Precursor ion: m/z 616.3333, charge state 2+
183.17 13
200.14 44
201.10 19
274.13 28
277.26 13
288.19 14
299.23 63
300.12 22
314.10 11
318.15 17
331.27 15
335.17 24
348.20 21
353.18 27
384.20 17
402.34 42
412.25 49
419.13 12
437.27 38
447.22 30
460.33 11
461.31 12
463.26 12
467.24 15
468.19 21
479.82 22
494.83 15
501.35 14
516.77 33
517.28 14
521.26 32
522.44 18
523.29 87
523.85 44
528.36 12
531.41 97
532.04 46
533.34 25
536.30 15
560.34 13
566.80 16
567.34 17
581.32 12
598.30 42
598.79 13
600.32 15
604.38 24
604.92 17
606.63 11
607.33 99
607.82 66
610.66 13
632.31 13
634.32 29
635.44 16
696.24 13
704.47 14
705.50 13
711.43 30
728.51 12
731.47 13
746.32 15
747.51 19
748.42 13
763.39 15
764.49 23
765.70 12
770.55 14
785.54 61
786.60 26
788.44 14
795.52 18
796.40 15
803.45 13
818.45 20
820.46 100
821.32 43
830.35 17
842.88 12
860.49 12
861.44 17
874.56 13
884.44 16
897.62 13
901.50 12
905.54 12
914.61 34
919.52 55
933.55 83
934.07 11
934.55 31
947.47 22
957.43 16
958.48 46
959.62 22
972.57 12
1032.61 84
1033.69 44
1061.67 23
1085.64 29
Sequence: AQVLGELWTSK - almost certain
PTMs: none
Formula: C56H90N14O17
Cleavages seen: 8 of 10
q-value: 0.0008
Fragment assignments: 335.17 (y_3), 521.26 (y_4), 634.32 (y_5), 763.39 (y_6), 820.46 (y_7), 933.55 (y_8), 1032.61 (y_9), 516.77 (y_9++), 200.14 (b_2), 299.23 (b_3), 412.25 (b_4), 598.30 (b_6), 711.43 (b_7), 897.62 (b_8), 1085.64 (b_10), 803.45 (y_7-NH3), 183.17 (b_2-NH3), 607.33 (p-H2O++), 635.44 (y_5 M+1), 821.32 (y_7 M+1), 1033.69 (y_9 M+1)

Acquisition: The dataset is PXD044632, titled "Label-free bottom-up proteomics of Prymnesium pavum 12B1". Sample: Prymnesium parvum. Experimental condition: strain: 12B1; material: lyophilized cell pellet; extract: tryptic peptides (urea/SDS lysate). Proteins were cut into peptides with trypsin. Spectra from Orbitrap Fusion, fragmentation method CID. Expect fragment mass errors of up to 0.5 m/z.